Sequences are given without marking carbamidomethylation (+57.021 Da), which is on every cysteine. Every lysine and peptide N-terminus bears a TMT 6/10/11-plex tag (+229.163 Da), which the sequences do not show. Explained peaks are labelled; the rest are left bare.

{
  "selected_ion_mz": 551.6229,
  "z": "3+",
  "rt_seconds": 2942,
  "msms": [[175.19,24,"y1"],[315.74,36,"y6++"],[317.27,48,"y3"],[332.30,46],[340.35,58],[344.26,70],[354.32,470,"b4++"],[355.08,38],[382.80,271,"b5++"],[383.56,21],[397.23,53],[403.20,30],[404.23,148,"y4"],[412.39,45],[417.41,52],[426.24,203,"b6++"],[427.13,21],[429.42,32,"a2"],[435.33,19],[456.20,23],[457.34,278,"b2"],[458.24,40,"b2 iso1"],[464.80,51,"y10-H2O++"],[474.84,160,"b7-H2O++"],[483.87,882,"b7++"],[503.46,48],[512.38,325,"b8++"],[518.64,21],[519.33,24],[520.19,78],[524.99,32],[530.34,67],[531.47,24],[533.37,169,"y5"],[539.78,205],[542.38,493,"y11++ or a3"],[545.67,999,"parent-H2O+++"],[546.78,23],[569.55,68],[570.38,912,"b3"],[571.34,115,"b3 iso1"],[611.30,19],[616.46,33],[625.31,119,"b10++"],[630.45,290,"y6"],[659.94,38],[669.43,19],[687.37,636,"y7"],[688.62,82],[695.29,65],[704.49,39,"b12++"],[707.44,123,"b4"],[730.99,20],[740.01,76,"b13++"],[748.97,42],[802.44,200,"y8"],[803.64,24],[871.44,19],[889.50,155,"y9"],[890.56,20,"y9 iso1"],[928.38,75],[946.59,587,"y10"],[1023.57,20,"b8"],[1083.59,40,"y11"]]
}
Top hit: NLIHGSDGPESAAR (prob. 99%)
Modifications: only the fixed ones; Molecular formula: C66[13C]4H114N21[15N]O24; Monoisotopic mass: 1651.8481 Da; Mass error: -0.7 ppm; Bonds covered: 12 of 13; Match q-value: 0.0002; Protein match: Nucleoside diphosphate kinase (PAPYR_7437, A0ABQ8UFF2); Position in protein: 127-140; Neutral mass: 1651.847 Da; Residues the ladder does not order: N1-L2

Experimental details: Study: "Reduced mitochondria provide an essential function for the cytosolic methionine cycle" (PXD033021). Derived from Paratrimastix pyriformis. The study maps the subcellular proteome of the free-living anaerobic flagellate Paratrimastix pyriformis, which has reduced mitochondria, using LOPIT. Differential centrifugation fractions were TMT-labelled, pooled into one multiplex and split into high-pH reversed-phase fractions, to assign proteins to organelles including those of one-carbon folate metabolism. Recorded for this sample: material: cells; tmt channels: differential centrifugation subcellular fractions (LOPIT). Digestion protease: trypsin. The peptide ions were fragmented by CID; the mass spectrometer was Orbitrap Fusion. Expect fragment mass errors of up to 0.5 m/z.